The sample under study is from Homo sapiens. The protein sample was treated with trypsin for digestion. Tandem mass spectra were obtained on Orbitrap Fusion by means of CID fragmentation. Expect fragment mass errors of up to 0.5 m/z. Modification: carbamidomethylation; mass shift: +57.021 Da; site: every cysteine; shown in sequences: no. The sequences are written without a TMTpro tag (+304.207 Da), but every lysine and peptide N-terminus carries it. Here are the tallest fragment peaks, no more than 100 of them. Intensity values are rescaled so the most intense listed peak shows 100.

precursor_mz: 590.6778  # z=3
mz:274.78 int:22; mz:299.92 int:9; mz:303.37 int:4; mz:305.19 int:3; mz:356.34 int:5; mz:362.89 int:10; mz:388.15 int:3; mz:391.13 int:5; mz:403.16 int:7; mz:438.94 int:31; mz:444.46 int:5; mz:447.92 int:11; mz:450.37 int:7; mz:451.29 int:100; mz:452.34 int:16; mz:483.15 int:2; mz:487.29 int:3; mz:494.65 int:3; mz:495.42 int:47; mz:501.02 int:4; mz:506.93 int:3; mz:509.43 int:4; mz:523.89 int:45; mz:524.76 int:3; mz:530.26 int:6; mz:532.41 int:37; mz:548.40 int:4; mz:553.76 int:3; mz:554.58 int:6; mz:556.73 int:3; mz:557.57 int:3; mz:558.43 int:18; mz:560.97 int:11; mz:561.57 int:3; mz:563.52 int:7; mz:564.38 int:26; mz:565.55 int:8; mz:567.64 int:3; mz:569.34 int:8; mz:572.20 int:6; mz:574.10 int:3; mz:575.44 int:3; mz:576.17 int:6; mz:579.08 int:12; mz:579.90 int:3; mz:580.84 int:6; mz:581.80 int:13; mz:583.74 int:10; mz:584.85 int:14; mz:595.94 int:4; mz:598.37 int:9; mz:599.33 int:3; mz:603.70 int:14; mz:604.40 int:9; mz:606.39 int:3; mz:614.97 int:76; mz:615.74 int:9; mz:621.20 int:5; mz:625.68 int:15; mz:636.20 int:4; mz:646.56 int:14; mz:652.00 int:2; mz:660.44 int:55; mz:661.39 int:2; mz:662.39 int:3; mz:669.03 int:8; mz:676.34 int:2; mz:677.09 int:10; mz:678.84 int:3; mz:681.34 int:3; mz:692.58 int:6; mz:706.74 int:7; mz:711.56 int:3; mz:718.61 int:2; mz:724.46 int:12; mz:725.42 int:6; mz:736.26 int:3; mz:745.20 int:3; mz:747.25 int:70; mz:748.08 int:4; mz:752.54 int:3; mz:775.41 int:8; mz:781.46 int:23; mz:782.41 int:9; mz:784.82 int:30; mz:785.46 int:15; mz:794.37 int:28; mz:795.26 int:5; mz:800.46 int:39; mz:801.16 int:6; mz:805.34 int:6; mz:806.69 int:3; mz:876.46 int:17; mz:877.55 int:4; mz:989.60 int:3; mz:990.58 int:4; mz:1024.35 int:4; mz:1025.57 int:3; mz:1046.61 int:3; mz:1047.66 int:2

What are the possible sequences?
VAGCLALGCIK (0.99)

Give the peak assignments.
451.29 (y_1), 660.44 (b_10 2+), 495.42 (b_7 2+), 523.89 (b_8 2+), 532.41 (b_3), 438.94 (b_6 2+), 564.38 (y_2), 781.46 (y_4), 876.46 (b_6), 452.34 (y_1 isotope), 584.85 (precursor-H2O 3+), 603.70 (b_9 2+), 724.46 (y_3), 447.92 (y_5 2+), 362.89 (y_3 2+), 782.41 (y_4 isotope), 565.55 (y_2 isotope), 725.42 (y_3 isotope), 989.60 (b_7), 1046.61 (b_8), 1047.66 (b_8 isotope)

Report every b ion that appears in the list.
b3, b6, b7, b8, b9 and b10.

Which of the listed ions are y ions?
y1, y2, y3, y4 and y5.